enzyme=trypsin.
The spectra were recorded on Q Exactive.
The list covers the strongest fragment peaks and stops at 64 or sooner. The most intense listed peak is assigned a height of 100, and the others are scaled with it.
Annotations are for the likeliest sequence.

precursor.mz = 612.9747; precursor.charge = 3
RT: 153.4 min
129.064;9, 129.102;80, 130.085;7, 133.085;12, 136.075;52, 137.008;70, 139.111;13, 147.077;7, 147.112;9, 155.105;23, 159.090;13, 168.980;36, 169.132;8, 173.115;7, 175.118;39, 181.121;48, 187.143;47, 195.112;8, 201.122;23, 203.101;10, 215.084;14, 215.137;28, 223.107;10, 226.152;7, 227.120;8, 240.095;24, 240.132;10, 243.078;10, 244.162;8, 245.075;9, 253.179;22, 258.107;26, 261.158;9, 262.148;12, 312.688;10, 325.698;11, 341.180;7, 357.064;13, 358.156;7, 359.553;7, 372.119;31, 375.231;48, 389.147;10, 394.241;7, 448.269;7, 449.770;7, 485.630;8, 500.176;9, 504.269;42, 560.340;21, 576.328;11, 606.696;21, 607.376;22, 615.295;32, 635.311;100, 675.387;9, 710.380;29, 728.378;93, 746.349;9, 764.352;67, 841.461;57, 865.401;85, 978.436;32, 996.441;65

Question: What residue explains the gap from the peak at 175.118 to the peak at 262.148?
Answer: They sit 87.030 apart, and that matches serine (S) (residue mass 87.032).

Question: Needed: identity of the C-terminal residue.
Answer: Arginine [R].

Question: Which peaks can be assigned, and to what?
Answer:
y1+ +R: 175.12
y2+ +S: 262.15
y3+ +I: 375.23
y4+ +E: 504.27
y5+ +M: 635.31
y6+ +E: 764.35
y7+ +T: 865.40
y8+ +M: 996.44
b5+: 615.30
b6+ +L: 728.38
b7+ +I: 841.46
y6-H2O+: 746.35
y8-H2O+: 978.44
b2-H2O+: 240.13
IS internal: 201.12
ED internal: 245.08
EDL internal: 358.16

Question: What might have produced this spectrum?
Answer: KEDLELIMTEMEISR
Match confidence: very high, 99%
Competing matches: none found

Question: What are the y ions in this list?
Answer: y1, y2, y3, y4, y5, y6, y7 and y8.

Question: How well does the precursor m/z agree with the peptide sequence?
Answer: The mass error is +0.8 ppm, as the calculated m/z is 612.9742.

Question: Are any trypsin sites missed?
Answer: 1, C-terminal to K1.

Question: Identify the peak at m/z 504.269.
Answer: Ion: y4+. m/z: 504.269. Corresponds to the last 4 residues (EISR), charge 1+.